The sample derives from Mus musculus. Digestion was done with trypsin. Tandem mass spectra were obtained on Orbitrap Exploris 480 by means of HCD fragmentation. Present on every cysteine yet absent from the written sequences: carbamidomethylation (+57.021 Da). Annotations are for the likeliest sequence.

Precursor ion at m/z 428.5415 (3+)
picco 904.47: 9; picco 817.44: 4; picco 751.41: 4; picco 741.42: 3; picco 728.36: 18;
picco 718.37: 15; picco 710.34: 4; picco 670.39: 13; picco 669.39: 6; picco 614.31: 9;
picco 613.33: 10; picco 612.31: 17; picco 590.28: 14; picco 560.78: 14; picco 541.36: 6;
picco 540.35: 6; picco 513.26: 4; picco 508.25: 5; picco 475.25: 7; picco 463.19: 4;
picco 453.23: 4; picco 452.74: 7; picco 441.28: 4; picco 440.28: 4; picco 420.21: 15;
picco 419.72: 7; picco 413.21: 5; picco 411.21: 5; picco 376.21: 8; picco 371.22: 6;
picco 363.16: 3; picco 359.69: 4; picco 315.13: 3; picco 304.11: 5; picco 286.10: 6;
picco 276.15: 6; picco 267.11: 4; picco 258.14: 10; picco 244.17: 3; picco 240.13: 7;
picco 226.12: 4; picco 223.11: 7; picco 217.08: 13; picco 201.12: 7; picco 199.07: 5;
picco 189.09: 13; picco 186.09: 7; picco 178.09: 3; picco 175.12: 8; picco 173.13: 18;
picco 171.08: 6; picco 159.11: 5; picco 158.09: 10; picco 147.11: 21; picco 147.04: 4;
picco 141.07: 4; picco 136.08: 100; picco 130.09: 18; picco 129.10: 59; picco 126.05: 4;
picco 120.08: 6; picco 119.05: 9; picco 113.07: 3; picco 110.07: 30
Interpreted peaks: y(1) +K at 147.11; y(2) +E at 276.15; y(4) +AQ at 475.25; y(5) +D at 590.28; y(6) +K at 718.37; y(6)^2 at 359.69; y(7) +V at 817.44; y(8) +S at 904.47; y(8)^2 at 452.74; y(10)^2 +SE at 560.78; y(1)-H2O at 129.10; y(1)-NH3 at 130.09; y(2)-H2O at 258.14; y(9)-H2O^2 at 508.25; a(2) at 223.11; internal SES-H2O at 286.10; internal SES at 304.11; internal DAQ at 315.13; immonium Y at 136.08
Top hit: YSESVKDAQEK (0.99)
Intensity explained: 48% | Protein: Tropomyosin beta chain (Tpm2, P58774) | Neutral mass: 1282.603 Da | Order not fixed by the main ion series: S2-E3, A8-Q9